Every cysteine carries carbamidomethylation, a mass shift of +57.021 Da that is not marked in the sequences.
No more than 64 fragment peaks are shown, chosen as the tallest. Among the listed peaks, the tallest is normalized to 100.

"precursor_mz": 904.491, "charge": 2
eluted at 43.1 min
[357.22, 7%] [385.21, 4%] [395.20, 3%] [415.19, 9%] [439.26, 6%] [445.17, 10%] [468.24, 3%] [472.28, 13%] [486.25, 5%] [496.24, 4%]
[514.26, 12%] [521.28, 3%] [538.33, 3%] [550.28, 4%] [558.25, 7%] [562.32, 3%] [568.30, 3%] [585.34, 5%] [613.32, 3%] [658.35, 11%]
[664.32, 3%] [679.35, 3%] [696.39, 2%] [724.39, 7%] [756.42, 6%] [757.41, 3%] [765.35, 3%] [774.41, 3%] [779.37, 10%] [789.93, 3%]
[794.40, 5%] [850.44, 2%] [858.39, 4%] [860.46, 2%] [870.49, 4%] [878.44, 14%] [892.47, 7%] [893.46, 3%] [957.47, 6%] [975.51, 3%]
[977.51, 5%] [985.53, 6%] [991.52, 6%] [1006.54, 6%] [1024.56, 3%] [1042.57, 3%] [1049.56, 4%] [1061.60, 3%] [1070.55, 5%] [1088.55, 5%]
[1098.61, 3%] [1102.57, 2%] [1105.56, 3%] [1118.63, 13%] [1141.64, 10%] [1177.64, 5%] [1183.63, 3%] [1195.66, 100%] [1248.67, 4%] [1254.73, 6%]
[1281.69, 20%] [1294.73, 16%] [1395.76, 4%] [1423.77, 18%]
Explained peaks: {"y11": 1195.66, "y13": 1423.77, "y12": 1294.73, "y4": 472.28, "b5": 514.26, "y6": 658.35, "internal N(deam)GIE": 415.19, "y3-H2O": 357.22, "y9": 985.53, "y11-H2O": 1177.64, "y8": 870.49, "b5-H2O": 496.24, "b4": 385.21, "y10": 1098.61, "b6": 613.32, "internal PLDLV": 538.33, "y7": 757.41}
Peptide: VN(deam)GIEVPLDLVGEPLDK
Certainty: highly likely
Chemical formula: C81H134N18O28 | Share of listed intensity explained: 48% | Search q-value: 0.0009 | Order not shown by the fragments: V1-I4, G12-E13, P14-K17

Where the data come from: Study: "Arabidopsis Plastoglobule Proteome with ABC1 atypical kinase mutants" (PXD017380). Source species: Arabidopsis thaliana. The sample: strain: Col-0; time: 2.5 weeks growth; medium: soil, 16 hour photoperiod. Protease used: trypsin. Data were collected on Q Exactive.